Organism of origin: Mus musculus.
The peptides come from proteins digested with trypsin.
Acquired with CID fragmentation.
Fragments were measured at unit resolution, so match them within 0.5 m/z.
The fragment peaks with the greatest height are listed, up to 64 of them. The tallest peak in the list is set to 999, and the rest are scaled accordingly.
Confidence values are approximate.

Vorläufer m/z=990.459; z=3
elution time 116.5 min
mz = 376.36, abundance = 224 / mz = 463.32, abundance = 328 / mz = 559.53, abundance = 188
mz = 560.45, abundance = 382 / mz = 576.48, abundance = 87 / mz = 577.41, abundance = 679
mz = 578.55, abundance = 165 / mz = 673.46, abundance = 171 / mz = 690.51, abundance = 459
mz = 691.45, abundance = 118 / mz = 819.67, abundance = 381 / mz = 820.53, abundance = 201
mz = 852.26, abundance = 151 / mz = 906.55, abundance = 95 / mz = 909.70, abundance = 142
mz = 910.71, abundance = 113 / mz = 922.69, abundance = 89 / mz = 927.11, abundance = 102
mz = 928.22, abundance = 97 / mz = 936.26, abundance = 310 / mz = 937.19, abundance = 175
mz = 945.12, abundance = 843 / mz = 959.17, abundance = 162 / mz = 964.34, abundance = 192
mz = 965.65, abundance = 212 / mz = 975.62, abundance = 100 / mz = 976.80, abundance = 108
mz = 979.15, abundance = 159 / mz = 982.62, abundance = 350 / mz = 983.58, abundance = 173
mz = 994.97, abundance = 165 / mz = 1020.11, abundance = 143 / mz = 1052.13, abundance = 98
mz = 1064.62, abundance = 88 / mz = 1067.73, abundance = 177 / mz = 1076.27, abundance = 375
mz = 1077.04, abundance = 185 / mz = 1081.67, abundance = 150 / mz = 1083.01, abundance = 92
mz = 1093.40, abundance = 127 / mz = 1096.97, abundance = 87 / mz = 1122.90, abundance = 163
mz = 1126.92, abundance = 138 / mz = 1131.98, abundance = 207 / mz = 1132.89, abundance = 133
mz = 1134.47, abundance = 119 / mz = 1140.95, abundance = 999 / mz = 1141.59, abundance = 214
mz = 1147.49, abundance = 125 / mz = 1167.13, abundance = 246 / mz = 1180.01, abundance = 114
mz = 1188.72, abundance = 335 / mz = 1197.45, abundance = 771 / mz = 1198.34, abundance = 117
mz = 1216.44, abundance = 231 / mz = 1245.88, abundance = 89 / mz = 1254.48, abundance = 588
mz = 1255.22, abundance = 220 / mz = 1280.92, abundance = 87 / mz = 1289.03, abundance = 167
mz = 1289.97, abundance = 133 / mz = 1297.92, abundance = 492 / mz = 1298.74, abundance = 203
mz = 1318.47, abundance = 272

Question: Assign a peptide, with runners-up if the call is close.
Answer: NGYGFVEFEDSRDADDAVYELNSK(tmt), secure

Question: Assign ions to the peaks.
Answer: 376.36 = y1; 463.32 = y2; 577.41 = y3; 578.55 = y3 iso1; 673.46 = y4-NH3; 690.51 = y4; 691.45 = y4 iso1; 819.67 = y5; 820.53 = y5 iso1; 852.26 = b15(2+); 906.55 = y14(2+); 909.70 = b16(2+); 945.12 = b17(2+); 964.34 = y15(2+); 982.62 = y6; 983.58 = y6 iso1; 1064.62 = y7-NH3; 1076.27 = b19(2+); 1081.67 = y7; 1140.95 = b20(2+); 1197.45 = b21(2+); 1216.44 = y19(2+); 1254.48 = b22(2+); 1297.92 = b23(2+); 1318.47 = y21(2+)

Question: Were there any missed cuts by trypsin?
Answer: Missed sites: 1, after R12.